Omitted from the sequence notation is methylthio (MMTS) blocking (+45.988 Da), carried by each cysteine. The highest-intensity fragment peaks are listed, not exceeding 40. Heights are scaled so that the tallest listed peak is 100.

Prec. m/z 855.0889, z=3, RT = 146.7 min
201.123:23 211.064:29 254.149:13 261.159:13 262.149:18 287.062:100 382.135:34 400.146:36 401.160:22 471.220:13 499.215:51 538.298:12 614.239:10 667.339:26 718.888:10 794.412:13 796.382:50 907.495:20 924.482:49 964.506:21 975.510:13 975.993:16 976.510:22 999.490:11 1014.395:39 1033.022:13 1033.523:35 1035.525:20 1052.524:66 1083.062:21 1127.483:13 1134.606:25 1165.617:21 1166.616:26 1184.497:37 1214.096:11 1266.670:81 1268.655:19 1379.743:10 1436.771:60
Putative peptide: HCLVN(deam)GLDDIGITLQKEEYISR [99%]
Calculated monoisotopic mass: 2562.2458 Da | Precursor mass error: -0.4 ppm | Explained intensity: 72% | Bond coverage: 15 of 21 | Protein match: 3-isopropylmalate dehydratase (LEU1, P07264) | Position in protein: 717-738 | Precursor neutral mass: 2562.245 Da | Residues whose order the peaks leave open: H1-C2, G6-D9, Y19-I20, S21-R22
Ion assignments: 262.149 is y2, 538.298 is y4, 667.339 is y5, 796.382 is y6, 924.482 is y7, 1052.524 is y8, 1165.617 is y9, 1266.670 is y10, 1379.743 is y11, 1436.771 is y12, 718.888 is y12^2+, 975.510 is y17^2+, 1033.022 is y18^2+, 287.062 is b2, 400.146 is b3, 499.215 is b4, 614.239 is b5, 1014.395 is b9, 1127.483 is b10, 1184.497 is b11, 382.135 is b3-H2O, 471.220 is a4, 201.123 is int. IS, 1166.616 is y9 isotope

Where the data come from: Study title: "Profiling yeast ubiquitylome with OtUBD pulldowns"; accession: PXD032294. Species: Saccharomyces cerevisiae. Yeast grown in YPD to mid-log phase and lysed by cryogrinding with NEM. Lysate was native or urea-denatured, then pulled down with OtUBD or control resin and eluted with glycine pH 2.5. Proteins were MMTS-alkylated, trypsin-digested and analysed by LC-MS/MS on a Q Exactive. Experimental condition: material: whole cell lysate, affinity pulldown eluate; medium: YPD; time: mid-exponential phase. Protease for the digest: trypsin. MS used: Q Exactive.